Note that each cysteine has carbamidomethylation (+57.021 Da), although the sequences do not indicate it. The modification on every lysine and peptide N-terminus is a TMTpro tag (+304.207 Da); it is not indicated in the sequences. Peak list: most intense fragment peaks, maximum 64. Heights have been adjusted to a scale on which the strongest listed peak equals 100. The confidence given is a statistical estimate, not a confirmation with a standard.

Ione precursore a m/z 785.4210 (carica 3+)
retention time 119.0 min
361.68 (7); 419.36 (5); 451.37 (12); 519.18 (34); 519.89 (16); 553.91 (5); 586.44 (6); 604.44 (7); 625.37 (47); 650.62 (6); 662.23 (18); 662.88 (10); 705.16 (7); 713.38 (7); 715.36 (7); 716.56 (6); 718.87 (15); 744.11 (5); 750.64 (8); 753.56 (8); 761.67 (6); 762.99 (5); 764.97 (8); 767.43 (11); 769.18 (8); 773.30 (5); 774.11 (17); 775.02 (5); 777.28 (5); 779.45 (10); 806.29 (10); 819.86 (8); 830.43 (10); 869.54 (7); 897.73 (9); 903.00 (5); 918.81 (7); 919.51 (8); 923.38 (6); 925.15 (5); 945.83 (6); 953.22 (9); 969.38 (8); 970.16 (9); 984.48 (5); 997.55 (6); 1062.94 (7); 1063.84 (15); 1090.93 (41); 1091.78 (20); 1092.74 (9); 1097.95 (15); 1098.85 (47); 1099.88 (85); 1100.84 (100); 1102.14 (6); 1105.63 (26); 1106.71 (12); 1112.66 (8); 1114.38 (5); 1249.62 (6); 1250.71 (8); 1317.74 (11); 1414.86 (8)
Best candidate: LMEQLGEPDLSDKDR
How sure: 99%
Modifications: only the fixed ones; Theoretical neutral mass: 2353.2445 Da; Mass error: -1.4 ppm; Share of listed intensity explained: 27%; Bonds covered: 6 of 14; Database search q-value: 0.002; Protein match: Acetyl-CoA carboxylase 2 (ACACB, O00763); Position in protein: 2258-2272; Taxon: Homo sapiens; Residues the ladder does not order: L1-Q4, G6-E7, P8-D9, L10-S11, D12-D14
Labelled peaks: [(419.36, "y4²⁺"), (519.18, "y6²⁺"), (1249.62, "y8"), (625.37, "y8²⁺"), (718.87, "y10²⁺"), (806.29, "b4"), (919.51, "b5"), (1105.63, "b7"), (1317.74, "b9"), (1090.93, "b14²⁺"), (830.43, "y12-NH3²⁺ or y12-H2O²⁺"), (779.45, "precursor-H2O³⁺"), (1106.71, "b7 13C")]

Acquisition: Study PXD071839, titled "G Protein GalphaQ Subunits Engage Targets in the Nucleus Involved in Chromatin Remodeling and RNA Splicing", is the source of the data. Species of origin: Homo sapiens. Experimental condition: strain: HEK293A; material: cells; extract: streptavidin pulldown of biotinylated proteins; multiplexed conditions: Galphaq(Q209L)-TurboID, Galphaq(wild type)-TurboID, TurboID-CaaX control. Protease: trypsin. MS2 spectra: CID, acquired on Orbitrap Fusion. Low-resolution MS/MS; allow 0.5 m/z on fragment masses.